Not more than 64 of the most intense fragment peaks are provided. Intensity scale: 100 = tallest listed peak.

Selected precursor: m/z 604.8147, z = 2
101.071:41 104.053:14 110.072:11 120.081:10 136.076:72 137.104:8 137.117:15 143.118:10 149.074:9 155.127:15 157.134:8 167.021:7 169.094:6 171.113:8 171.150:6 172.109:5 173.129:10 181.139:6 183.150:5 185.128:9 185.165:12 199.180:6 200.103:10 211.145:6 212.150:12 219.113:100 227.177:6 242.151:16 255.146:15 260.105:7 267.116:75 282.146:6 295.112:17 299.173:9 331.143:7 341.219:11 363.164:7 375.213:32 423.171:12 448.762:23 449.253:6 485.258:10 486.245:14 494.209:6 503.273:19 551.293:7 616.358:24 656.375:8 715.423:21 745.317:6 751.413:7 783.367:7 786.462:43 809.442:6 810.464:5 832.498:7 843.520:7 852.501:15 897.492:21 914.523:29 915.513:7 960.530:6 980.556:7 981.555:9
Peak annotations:
mz,ion
101.071,immonium Q
104.053,immonium M
136.076,immonium Y
137.117,y1-H2O
143.118,internal AV-CO
155.127,y1
171.113,internal AV
172.109,internal QA-CO
200.103,internal QA
212.150,y2
242.151,internal IQ
267.116,a2
295.112,b2
299.173,internal QAV
331.143,internal MQA
341.219,internal VIQ
375.213,y3
423.171,b3
449.253,y8-NH3(2+)
485.258,y4-H2O
486.245,y4-NH3
494.209,b4
503.273,y4
616.358,y5
715.423,y6
786.462,y7
897.492,y8-NH3
914.523,y8
Rank 1: YMQAVIQYGK[+8.0142]
Estimated confidence: 99%
PTMs: a heavy SILAC label on K10 | Molecular formula: C49[13C]6H85N11[15N]2O15S | Explained intensity: 60% | Bonds covered: 8 of 9 | From protein: Peptidyl-prolyl cis-trans isomerase FKBP5 (FKBP5, Q13451) | Protein positions: 284-293 | Protein's organism: Homo sapiens

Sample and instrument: Taxon: Homo sapiens. Recorded for this sample: strain: SNU-1; material: cells; health: stomach cancer; fraction: fraction 7. The protease used was trypsin. Acquisition: HCD on Q Exactive.